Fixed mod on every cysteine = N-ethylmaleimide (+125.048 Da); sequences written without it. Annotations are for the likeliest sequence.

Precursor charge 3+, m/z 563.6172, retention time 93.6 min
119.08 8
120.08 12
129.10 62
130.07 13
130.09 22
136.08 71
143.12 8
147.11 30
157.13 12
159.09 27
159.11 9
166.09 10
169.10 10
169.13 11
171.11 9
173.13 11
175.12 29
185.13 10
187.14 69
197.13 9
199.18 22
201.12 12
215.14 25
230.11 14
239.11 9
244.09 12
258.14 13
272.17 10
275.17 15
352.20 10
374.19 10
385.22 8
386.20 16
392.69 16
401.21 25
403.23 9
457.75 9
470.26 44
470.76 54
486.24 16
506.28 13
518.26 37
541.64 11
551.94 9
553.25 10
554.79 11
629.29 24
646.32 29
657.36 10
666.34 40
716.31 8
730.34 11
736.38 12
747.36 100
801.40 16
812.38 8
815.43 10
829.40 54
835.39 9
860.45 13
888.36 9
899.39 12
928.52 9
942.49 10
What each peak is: 147.11 is y1, 275.17 is y2, 403.23 is y3, 518.26 is y4, 646.32 is y5, 747.36 is y6, 374.19 is y6 2+, 860.45 is y7, 215.14 is b2, 352.20 is b3, 666.34 is b5, 829.40 is b6, 942.49 is b7, 129.10 is y1-H2O, 130.09 is y1-NH3, 258.14 is y2-NH3, 385.22 is y3-H2O, 386.20 is y3-NH3, 629.29 is y5-NH3, 730.34 is y6-NH3, 197.13 is b2-H2O, 812.38 is b6-NH3, 187.14 is a2, 801.40 is a6, 230.11 is internal-TQ, 239.11 is internal-TH, 244.09 is internal-QD, 553.25 is internal-THWQ, 136.08 is Imm-Y, 159.09 is Imm-W
Likeliest peptide: ITHWQYLTQDQQK, probability 99%
PTMs: none
Chemical formula: C76H113N21O23
Theoretical neutral mass: 1687.8318 Da
Error: -1.2 ppm
Explained intensity: 62%
Order not shown by the fragments: I1-T2, W4-Q5

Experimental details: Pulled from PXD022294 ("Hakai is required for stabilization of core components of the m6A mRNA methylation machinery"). Sample source (organism): Drosophila melanogaster. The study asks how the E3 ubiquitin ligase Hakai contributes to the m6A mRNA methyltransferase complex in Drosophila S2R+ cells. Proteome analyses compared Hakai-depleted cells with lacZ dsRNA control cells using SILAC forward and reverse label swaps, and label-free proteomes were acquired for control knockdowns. The sample: strain: S2R+; material: cells; genotype: control knockdown (lacZ dsRNA). The enzyme used for digestion was trypsin. Instrument: Q Exactive Plus (fragmentation by HCD).